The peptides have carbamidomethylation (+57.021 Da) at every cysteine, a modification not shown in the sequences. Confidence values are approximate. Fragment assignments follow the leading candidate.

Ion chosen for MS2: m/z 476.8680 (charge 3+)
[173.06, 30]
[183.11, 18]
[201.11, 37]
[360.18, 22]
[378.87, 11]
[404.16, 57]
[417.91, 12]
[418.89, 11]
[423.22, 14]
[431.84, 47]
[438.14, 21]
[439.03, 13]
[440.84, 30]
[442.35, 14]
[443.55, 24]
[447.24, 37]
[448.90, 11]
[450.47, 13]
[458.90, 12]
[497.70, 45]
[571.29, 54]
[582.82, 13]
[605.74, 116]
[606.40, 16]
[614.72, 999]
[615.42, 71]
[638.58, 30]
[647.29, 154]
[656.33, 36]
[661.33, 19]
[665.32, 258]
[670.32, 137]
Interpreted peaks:
mz,ion
360.18,y6²⁺
571.29,y9²⁺ +FCD
614.72,y10²⁺ +S
665.32,y11²⁺ +T
201.11,b2 +VT
605.74,y10-H2O²⁺
656.33,y11-H2O²⁺
173.06,a2
Top hit: VTSFCDHM[Oxidation]SNSK
Reliability: 98%
Mods: oxidation on M8 | Theoretical neutral mass: 1427.5810 Da | Error: +0.9 ppm | Share of listed intensity explained: 65% | Cleavages seen: 4 of 11 | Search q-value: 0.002

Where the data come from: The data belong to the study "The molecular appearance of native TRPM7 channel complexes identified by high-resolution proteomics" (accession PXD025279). The digest was prepared with trypsin. Run on LTQ Orbitrap Elite. Low-resolution MS/MS; allow 0.5 m/z on fragment masses.